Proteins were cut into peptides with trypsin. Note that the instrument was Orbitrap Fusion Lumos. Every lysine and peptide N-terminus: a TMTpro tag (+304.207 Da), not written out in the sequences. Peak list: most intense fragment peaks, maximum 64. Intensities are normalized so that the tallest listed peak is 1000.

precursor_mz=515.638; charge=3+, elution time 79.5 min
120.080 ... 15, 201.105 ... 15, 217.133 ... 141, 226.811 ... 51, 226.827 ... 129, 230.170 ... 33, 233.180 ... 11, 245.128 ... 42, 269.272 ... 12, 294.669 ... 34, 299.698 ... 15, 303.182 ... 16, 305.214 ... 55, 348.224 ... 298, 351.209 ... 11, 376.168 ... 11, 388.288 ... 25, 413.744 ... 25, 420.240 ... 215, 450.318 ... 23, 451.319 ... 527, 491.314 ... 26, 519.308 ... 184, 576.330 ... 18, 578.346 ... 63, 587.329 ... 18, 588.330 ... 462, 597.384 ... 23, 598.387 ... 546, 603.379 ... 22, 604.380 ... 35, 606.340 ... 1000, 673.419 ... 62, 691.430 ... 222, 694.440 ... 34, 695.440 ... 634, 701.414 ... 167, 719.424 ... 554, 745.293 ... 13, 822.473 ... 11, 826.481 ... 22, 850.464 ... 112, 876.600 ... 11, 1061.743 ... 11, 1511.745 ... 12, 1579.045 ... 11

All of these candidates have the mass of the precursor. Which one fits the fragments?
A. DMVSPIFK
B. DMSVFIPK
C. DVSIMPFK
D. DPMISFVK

Answer: C (DVSIMPFK).

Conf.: almost certain, 99%
Annotated peaks: 451.319 (y1 +K) | 598.387 (y2 +F) | 299.698 (y2²⁺) | 695.440 (y3 +P) | 348.224 (y3²⁺) | 826.481 (y4 +M) | 413.744 (y4²⁺) | 420.240 (b1 +D) | 519.308 (b2 +V) | 606.340 (b3 +S) | 719.424 (b4 +I) | 850.464 (b5 +M) | 588.330 (b3-H2O) | 701.414 (b4-H2O) | 491.314 (a2) | 578.346 (a3) | 691.430 (a4) | 822.473 (a5) | 217.133 (int. PF-CO) | 245.128 (int. PF) | 376.168 (int. MPF) | 120.080 (immonium F) | 305.214 (cleaved tag)